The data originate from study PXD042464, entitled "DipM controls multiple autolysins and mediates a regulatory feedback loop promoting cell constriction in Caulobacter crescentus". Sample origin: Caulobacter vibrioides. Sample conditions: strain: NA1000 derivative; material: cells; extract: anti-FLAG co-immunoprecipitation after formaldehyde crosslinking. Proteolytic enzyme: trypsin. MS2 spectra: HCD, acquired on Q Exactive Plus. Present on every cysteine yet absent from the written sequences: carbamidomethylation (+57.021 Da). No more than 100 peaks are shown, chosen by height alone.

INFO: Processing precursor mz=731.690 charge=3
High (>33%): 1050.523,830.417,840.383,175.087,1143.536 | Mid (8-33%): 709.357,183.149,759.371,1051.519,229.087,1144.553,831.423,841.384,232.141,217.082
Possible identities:
1. RPAASEFAPSEPITTENYGR | probable, 90%
Modified residues: none
Formula: C95H145N27O33
Calculated mass: 2192.0498 Da
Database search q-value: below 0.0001
Protein's organism: Caulobacter vibrioides
Matched peaks:
1050.523: y9
830.417: b8
840.383: y7
1143.536: b11
759.371: b7
1051.519: y9 iso1
831.423: b8 iso1
841.384: y7 iso1
232.141: y2
217.082: SE internal